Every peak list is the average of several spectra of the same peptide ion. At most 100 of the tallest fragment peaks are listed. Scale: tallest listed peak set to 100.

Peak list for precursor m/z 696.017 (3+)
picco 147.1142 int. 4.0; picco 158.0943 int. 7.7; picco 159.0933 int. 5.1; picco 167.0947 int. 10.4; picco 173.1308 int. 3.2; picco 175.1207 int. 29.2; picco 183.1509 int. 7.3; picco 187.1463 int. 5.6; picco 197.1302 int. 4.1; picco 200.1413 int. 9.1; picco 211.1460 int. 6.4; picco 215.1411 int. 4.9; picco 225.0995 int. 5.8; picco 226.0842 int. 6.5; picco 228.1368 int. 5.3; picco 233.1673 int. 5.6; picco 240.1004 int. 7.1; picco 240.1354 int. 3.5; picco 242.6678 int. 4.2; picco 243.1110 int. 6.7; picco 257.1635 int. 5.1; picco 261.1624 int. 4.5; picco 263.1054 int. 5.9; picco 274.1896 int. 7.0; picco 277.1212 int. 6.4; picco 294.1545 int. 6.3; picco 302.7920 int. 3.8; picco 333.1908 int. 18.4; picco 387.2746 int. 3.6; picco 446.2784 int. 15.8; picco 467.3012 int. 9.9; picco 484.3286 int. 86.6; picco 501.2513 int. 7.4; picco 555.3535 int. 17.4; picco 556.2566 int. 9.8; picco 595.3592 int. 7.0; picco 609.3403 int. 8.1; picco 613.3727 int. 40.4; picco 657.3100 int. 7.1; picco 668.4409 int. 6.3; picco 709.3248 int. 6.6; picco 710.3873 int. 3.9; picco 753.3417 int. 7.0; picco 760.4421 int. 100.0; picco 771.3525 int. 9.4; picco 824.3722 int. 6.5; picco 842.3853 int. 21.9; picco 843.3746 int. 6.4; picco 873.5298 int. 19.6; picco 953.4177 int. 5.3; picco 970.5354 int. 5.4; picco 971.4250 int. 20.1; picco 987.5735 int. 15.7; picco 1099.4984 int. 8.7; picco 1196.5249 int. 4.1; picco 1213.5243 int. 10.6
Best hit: FDVH(cam)TNAEQNLFEPIVR
Estimated confidence: 85%
Alternatives: (cam)-FDVHTNAEQNLFEPIVR - 10%
Localization is not certain.
PTMs: carbamidomethylation on H4 | Calculated monoisotopic mass: 2085.0280 Da | Matched intensity: 77% | Stretches of unproven order: F1-D2, V3-H4
Identified fragments under the best match: y1-NH3 (158.0943) | y1 (175.1207) | PI-CO internal (183.1509) | NL-CO internal (200.1413) | PI internal (211.1460) | NL internal (228.1368) | LF-CO internal (233.1673) | y4²⁺ (242.6678) | QN internal (243.1110) | y2-NH3 (257.1635) | LF internal (261.1624) | b2 (263.1054) | y2 (274.1896) | FE internal (277.1212) | VH(cam) internal (294.1545) | y3 (387.2746) | y4-NH3 (467.3012) | y4 (484.3286) | b4 (556.2566) | y5-H2O (595.3592) | y5 (613.3727) | b5 (657.3100) | b6-H2O (753.3417) | y6 (760.4421) | b6 (771.3525) | b7-H2O (824.3722) | b7 (842.3853) | b7+i (843.3746) | y7 (873.5298) | b8-H2O (953.4177) | y8-NH3 (970.5354) | b8 (971.4250) | y8 (987.5735) | b9 (1099.4984) | b10 (1213.5243)

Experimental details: Biological source: Escherichia coli. Tandem mass spectra were obtained by HCD.